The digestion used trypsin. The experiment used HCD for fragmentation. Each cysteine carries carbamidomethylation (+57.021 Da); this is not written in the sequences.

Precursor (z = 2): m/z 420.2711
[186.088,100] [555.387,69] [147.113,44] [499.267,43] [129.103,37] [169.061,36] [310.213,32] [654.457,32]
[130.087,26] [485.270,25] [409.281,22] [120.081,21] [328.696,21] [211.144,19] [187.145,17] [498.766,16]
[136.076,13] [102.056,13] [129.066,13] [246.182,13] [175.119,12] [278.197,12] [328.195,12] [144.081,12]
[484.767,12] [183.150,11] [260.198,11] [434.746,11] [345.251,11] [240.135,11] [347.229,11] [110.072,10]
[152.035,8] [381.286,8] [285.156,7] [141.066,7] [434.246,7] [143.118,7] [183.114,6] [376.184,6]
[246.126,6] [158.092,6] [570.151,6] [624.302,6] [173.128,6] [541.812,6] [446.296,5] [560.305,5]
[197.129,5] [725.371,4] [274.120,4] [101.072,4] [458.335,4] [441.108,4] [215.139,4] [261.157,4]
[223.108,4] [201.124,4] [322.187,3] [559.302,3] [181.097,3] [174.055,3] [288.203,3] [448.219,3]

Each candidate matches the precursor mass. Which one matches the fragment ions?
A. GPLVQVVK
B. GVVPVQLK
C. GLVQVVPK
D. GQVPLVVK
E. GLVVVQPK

Answer: D
Ion types: b and y; matched: 3 for A, 2 for B, 1 for C, 9 for D and 1 for E.

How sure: 99%
Fragment annotation: 101.072 is Q immonium, 129.103 is y1-H2O, 130.087 is y1-NH3, 147.113 is y1, 158.092 is a2, 169.061 is b2-NH3, 186.088 is b2, 246.182 is y2, 278.197 is y5^2, 285.156 is b3, 310.213 is internal VPL, 345.251 is y3, 409.281 is internal VPLV, 458.335 is y4, 555.387 is y5, 654.457 is y6